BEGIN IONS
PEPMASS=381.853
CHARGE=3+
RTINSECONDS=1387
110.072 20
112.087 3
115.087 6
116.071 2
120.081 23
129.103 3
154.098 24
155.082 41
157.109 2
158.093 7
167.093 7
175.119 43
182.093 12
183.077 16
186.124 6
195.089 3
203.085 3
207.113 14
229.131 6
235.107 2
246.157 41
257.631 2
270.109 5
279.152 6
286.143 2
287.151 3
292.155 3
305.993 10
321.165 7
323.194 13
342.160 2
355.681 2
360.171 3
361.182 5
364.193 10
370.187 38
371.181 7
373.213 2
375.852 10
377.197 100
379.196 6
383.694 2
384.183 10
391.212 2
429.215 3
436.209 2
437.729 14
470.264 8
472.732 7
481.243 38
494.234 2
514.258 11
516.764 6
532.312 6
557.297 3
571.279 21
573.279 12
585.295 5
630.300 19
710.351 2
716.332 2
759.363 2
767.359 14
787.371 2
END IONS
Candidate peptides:
1. [Gln->pyro-Glu]-QASFRGHMAR (prob. 99%)
Modified residues: cyclisation to pyroglutamate on the N-terminus | Matched intensity: 75% | Backbone bonds with an ion: 9 of 9 | Protein match: Neurogranin (NRGN, Q92686) | Residues: 34-43 | Taxon: Homo sapiens | Neutral mass: 1142.537 Da
Assignments: [(377.20, "y3"), (175.12, "y1"), (246.16, "y2"), (155.08, "a2"), (481.24, "y8^2"), (120.08, "immonium F"), (571.28, "y5"), (110.07, "immonium H"), (630.30, "b6"), (183.08, "b2"), (437.73, "y7^2"), (767.36, "b7"), (207.11, "int SF-CO"), (573.28, "b5"), (514.26, "y4"), (364.19, "y6^2"), (375.85, "p-H2O^3"), (384.18, "b7^2"), (167.09, "int GH-CO"), (321.17, "y8^3"), (158.09, "y1-NH3"), (472.73, "y8-NH3^2"), (516.76, "y9^2"), (229.13, "y2-NH3"), (270.11, "b3"), (112.09, "immonium R-NH3"), (360.17, "y3-NH3"), (292.16, "y7^3"), (429.22, "y7-NH3^2"), (195.09, "int GH"), (203.09, "int MA"), (257.63, "y4^2"), (355.68, "y6-NH3^2"), (235.11, "int SF"), (157.11, "y1-H2O"), (286.14, "y5^2"), (710.35, "y6-NH3"), (391.21, "int SFR")]

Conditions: Sample species: Homo sapiens. Fragmentation was carried out by HCD.